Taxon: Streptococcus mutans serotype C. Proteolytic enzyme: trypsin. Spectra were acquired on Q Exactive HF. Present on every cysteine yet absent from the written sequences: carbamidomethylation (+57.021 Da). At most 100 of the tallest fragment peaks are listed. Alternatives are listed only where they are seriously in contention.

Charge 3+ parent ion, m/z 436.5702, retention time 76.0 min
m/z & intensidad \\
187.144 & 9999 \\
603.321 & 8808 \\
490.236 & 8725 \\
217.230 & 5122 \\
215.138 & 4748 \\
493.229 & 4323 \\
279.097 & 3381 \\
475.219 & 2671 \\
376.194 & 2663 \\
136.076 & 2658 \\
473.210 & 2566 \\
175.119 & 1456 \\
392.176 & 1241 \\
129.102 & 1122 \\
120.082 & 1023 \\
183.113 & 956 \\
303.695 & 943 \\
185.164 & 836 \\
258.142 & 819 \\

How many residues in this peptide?
Length: 11 residues.

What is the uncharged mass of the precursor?
The neutral mass is 1306.689 Da, from (m/z − 1.00728) × 3.

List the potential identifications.
TIYDIVLNSNR, very strong, 99%

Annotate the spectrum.
175.119 → y(1)+
376.194 → y(3)+
490.236 → y(4)+
603.321 → y(5)+
215.138 → b(2)+
493.229 → b(4)+
473.210 → y(4)-NH3+
475.219 → b(4)-H2O+
187.144 → a(2)+
279.097 → internal YD
136.076 → imm Y